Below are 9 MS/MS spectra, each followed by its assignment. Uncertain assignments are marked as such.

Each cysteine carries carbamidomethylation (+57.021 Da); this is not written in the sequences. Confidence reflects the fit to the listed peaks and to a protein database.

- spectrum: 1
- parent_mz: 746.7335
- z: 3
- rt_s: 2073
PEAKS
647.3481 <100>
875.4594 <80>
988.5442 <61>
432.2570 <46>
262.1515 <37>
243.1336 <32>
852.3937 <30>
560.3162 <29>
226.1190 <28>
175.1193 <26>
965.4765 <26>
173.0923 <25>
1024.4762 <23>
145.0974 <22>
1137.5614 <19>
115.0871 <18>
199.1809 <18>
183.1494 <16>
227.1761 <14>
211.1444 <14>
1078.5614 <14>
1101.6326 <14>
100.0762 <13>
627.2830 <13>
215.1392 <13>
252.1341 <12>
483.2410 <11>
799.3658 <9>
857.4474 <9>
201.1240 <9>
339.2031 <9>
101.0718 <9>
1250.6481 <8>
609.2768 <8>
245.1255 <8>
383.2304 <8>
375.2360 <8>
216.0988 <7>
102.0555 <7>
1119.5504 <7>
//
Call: ATPLAD[Dehydrated]M[Oxidation]TPQLLLEVSQGLSR
Confidence: moderate, 80%
Other possibilities: ATPLADM[Oxidation]T[Dehydrated]PQLLLEVSQGLSR - very low, 10%
Same sequence; the site is what is uncertain.
From protein: Talin rod domain-containing protein 1 (TLNRD1, Q9H1K6)
Protein's organism: Homo sapiens
Precursor neutral mass: 2237.179 Da
Ion assignments under the best match:
y1	175.1193
y2	262.1515
y3	375.2360
y4	432.2570
y5	560.3162
y6	647.3481
y8	875.4594
y9	988.5442
y10	1101.6326
b2	173.0923
b4	383.2304
b8	799.3658
b10	1024.4762
b11	1137.5614
b12	1250.6481
y2-NH3	245.1255
y8-H2O	857.4474
b3-H2O	252.1341
b11-H2O	1119.5504
a2	145.0974
int PL-CO	183.1494
int LL-CO	199.1809
int LS	201.1240
int PL	211.1444
int LE-CO	215.1392
int SQ	216.0988
int PQ	226.1190
int LL	227.1761
int LE	243.1336
int PQL	339.2031
int PLAD[Dehydrated]M[Oxidation]T	627.2830
imm. Q	101.0718
imm. E	102.0555

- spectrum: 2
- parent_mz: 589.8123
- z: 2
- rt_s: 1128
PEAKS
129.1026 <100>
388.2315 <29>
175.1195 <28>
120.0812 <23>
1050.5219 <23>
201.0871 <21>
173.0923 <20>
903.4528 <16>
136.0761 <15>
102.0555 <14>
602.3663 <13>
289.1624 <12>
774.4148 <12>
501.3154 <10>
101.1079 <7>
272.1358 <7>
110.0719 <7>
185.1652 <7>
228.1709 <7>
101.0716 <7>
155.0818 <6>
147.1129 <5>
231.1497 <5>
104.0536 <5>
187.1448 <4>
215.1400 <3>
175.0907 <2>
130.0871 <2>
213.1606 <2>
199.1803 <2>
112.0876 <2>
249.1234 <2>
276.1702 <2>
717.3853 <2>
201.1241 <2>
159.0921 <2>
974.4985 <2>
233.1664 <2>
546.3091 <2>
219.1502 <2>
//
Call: KFEGDTLVNR
Confidence: very high, 99%
Mods: none
Calculated mass: 1177.6091 Da
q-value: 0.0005
From protein: Green fluorescent protein (GFP, P42212)
Protein's organism: Aequorea victoria
Precursor neutral mass: 1177.610 Da
Stretches of unproven order: none
Ion assignments:
y1	175.1195
y2	289.1624
y3	388.2315
y4	501.3154
y5	602.3663
y6	717.3853
y7	774.4148
y8	903.4528
y9	1050.5219
b2	276.1702
y2-NH3	272.1358
a1	101.1079
int LV-CO	185.1652
int TL-CO	187.1448
int LV	213.1606
int TL	215.1400
imm. E	102.0555
imm. R-NH3	112.0876
imm. F	120.0812

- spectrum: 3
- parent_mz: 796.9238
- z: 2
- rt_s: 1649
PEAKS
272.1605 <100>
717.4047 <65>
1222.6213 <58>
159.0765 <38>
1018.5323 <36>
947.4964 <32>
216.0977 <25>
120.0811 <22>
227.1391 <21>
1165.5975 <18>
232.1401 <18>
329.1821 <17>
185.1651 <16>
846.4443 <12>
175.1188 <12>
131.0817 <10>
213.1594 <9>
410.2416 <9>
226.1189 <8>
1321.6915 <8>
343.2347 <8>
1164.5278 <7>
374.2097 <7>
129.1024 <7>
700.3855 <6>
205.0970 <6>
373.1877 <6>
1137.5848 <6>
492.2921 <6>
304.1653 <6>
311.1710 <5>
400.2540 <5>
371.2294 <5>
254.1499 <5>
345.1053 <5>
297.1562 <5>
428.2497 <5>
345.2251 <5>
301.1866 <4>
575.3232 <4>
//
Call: SALVGFATEPQFLGR
Confidence: very high, 99%
Mods: none
Calculated mass: 1591.8358 Da
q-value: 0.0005
From protein: Talin rod domain-containing protein 1 (TLNRD1, Q9H1K6)
Protein's organism: Homo sapiens
Precursor neutral mass: 1591.833 Da
Stretches of unproven order: S1-A2, P10-Q11
Ion assignments:
y1	175.1188
y2	232.1401
y3	345.2251
y4	492.2921
y6	717.4047
y7	846.4443
y8	947.4964
y9	1018.5323
y10	1165.5975
y11	1222.6213
y12	1321.6915
b2	159.0765
b3	272.1605
b4	371.2294
b5	428.2497
b6	575.3232
b3-H2O	254.1499
b5-H2O	410.2416
a2	131.0817
a4	343.2347
a5	400.2540
int LV-CO	185.1651
int GF	205.0970
int LV	213.1594
int PQ	226.1189
int VGF	304.1653
int PQF	373.1877
imm. F	120.0811

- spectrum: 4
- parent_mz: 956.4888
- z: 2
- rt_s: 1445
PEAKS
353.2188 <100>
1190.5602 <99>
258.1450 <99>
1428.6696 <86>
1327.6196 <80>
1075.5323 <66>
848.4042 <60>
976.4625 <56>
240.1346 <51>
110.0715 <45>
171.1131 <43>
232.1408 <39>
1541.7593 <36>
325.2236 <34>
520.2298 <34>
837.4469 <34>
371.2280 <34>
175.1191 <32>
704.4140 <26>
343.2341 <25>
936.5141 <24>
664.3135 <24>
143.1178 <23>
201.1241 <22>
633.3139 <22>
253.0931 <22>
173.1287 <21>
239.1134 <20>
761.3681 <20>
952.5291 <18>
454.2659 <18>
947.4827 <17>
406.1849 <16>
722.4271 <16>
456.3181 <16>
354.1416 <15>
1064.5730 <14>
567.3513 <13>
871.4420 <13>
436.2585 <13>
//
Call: unknown
Precursor neutral mass: 1910.963 Da

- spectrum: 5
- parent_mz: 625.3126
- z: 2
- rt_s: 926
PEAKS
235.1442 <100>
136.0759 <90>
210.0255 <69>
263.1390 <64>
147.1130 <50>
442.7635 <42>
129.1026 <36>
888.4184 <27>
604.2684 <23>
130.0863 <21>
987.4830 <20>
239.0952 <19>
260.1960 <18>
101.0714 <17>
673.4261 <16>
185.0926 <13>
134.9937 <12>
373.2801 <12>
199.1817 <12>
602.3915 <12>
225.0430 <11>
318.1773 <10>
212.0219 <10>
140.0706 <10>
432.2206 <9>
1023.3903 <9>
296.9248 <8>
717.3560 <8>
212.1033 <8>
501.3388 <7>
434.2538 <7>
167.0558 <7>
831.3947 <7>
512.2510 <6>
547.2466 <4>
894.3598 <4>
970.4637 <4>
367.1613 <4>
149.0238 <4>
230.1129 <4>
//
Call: VYVGNLGN[Deamidated]NGNK
Confidence: moderate, 75%
Other possibilities: VYVGNLGNN[Deamidated]GNK - very low, 20%
Same sequence; the site is what is uncertain.
From protein: Serine/arginine-rich splicing factor 3 (SRSF3, P84103)
Protein's organism: Homo sapiens
Precursor neutral mass: 1248.611 Da
Ion assignments under the best match:
y1	147.1130
y3	318.1773
y4	432.2206
y5	547.2466
y6	604.2684
y7	717.3560
y8	831.3947
y9	888.4184
y10	987.4830
b2	263.1390
y1-H2O	129.1026
y1-NH3	130.0863
y10-NH3	970.4637
a2	235.1442
imm. Y	136.0759

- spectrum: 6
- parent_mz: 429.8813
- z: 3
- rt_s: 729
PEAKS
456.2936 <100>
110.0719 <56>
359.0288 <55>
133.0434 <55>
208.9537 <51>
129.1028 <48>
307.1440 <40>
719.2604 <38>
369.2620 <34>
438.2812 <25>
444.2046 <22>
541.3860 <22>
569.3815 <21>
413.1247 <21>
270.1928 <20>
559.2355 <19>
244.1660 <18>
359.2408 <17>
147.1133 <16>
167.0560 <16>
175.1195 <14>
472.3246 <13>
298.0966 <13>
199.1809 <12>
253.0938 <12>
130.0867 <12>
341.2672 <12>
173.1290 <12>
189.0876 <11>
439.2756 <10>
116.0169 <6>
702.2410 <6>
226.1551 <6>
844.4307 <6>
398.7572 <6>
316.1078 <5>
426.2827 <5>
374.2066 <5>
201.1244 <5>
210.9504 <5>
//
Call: no peptide assigned
Precursor neutral mass: 1286.622 Da

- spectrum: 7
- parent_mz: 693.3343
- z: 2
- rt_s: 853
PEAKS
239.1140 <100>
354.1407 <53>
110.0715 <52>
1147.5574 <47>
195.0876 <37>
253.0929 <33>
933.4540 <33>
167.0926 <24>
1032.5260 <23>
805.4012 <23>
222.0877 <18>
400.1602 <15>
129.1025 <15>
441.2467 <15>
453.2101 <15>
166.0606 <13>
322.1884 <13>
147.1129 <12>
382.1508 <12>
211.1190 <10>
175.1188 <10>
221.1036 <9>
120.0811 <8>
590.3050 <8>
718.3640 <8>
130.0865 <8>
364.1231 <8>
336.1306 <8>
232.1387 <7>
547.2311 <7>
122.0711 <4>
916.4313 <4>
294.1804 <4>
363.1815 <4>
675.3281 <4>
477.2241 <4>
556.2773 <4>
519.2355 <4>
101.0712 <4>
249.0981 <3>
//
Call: THDVQSQLNMGR
Confidence: very high, 99%
Mods: none
Calculated mass: 1384.6517 Da
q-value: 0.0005
From protein: Talin rod domain-containing protein 1 (TLNRD1, Q9H1K6)
Protein's organism: Homo sapiens
Precursor neutral mass: 1384.654 Da
Stretches of unproven order: T1-H2
Ion assignments:
y1	175.1188
y2	232.1387
y3	363.1815
y4	477.2241
y5	590.3050
y6	718.3640
y7	805.4012
y8	933.4540
y9	1032.5260
y10	1147.5574
b2	239.1140
b3	354.1407
b4	453.2101
y8-NH3	916.4313
b2-H2O	221.1036
b3-H2O	336.1306
a2	211.1190
int HD	253.0929
imm. Q	101.0712
imm. H	110.0715

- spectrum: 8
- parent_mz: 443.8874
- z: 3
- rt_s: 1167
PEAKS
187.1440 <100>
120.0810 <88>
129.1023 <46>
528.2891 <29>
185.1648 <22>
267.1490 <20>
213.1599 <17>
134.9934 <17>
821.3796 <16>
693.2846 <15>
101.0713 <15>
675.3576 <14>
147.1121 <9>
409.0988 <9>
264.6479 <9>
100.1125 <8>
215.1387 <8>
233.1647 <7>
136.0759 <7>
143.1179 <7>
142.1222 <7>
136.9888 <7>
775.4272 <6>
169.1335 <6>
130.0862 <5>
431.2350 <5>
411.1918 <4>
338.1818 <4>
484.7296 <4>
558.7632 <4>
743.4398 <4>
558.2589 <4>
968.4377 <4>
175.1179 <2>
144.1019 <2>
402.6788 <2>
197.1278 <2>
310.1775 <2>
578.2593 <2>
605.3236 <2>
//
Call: TIFFKDD[Dehydrated]GNYK
Confidence: moderate, 65%
Other possibilities: TIFFKD[Dehydrated]DGNYK - very low, 20%
Same sequence; the site is what is uncertain.
From protein: Green fluorescent protein (GFP, P42212)
Protein's organism: Aequorea victoria
Precursor neutral mass: 1328.640 Da
Ion assignments under the best match:
y1	147.1121
y2	310.1775
y5	578.2593
y6	693.2846
y7	821.3796
y7++	411.1918
y8	968.4377
y8++	484.7296
y9++	558.2589
b2	215.1387
y1-H2O	129.1023
y1-NH3	130.0862
y7-NH3++	402.6788
b2-H2O	197.1278
a2	187.1440
imm. F	120.0810
imm. Y	136.0759
y9++ M+1	558.7632

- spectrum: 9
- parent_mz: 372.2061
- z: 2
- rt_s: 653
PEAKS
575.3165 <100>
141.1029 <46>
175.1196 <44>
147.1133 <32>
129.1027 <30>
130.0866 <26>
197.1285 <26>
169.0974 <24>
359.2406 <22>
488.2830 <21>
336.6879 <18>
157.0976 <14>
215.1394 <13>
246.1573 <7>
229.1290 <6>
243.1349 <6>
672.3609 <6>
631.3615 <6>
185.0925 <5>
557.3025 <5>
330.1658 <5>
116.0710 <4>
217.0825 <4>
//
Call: APSELAR
Confidence: very high, 99%
Mods: none
Calculated mass: 742.3974 Da
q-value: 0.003
From protein: Talin rod domain-containing protein 1 (TLNRD1, Q9H1K6)
Protein's organism: Homo sapiens
Precursor neutral mass: 742.398 Da
Stretches of unproven order: none
Ion assignments:
y1	175.1196
y2	246.1573
y3	359.2406
y4	488.2830
y5	575.3165
y6++	336.6879
b2	169.0974
y2-NH3	229.1290
y5-H2O	557.3025
a2	141.1029
int PS-CO	157.0976
int PS	185.0925
int EL-CO	215.1394
int SE	217.0825
int EL	243.1349
int SEL	330.1658

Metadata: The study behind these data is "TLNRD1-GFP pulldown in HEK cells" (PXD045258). This sample is of Homo sapiens origin. Sample conditions: strain: HEK293T; material: cell lysate; genotype: transient expression of GFP-TLNRD1; treatment: GFP-TLNRD1 bait; medium: DMEM with 10% fetal bovine serum; extract: GFP-Trap pulldown. The proteins had been digested by trypsin. Fragmentation: HCD; instrument: Orbitrap Fusion Lumos.